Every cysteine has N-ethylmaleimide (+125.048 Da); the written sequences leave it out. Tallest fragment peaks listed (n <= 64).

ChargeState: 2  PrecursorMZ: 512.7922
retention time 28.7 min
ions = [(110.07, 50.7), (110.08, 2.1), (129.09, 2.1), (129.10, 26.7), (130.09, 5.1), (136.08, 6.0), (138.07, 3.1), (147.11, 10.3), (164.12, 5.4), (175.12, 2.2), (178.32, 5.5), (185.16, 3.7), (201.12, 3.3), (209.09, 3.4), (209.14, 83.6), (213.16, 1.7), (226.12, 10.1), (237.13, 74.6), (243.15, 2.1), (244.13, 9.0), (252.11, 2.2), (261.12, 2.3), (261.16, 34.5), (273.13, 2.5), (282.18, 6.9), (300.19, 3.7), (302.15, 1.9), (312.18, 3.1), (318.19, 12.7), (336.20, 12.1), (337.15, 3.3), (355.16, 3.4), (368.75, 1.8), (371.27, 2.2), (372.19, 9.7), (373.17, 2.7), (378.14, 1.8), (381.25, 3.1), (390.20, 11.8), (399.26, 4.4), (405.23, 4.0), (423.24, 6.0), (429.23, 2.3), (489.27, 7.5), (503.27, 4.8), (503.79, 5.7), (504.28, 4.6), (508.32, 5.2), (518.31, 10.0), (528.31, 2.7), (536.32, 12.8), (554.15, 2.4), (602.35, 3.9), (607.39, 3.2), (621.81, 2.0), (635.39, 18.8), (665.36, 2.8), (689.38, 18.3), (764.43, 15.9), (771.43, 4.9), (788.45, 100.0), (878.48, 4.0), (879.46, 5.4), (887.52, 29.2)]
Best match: HVVSLVENK, 0.99
Intensity explained: 86%; Cleavages seen: 8 of 8; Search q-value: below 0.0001; Cleavage: one end was not made by the enzyme
Peak identities: 788.45 [y7] | 209.14 [a2] | 237.13 [b2] | 110.07 [Imm-H] | 261.16 [y2] | 887.52 [y8] | 129.10 [y1-H2O] | 635.39 [b6] | 689.38 [y6] | 764.43 [b7] | 536.32 [b5] | 336.20 [b3] | 390.20 [y3] | 147.11 [y1] | 518.31 [b5-H2O] | 372.19 [y3-H2O] | 244.13 [y2-NH3] | 489.27 [y4] | 282.18 [int. VSL-H2O] | 423.24 [b4] | 503.79 [p-H2O++] | 508.32 [a5] | 130.09 [y1-NH3] | 771.43 [y7-NH3] | 504.28 [p-NH3++] | 399.26 [int. VVSL] | 878.48 [b8] | 405.23 [b4-H2O] | 602.35 [y5] | 300.19 [int. VSL] | 185.16 [int. LV-CO] | 201.12 [int. SL] | 607.39 [a6] | 373.17 [y3-NH3] | 429.23 [int. SLVE] | 243.15 [y2-H2O] | 213.16 [int. LV]

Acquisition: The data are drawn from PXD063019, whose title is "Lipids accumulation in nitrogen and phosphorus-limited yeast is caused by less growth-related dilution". Organisms in this study: Yarrowia lipolytica and Rhodotorula toruloides. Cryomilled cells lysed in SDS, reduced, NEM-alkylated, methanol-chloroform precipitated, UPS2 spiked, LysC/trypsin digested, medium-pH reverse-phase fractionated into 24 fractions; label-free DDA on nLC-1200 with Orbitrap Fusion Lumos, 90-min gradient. Experimental condition: strain: IFO0880; material: cells; method: label-free data-dependent acquisition, Orbitrap Fusion Lumos. Digestion was done with trypsin. Ions fragmented via HCD.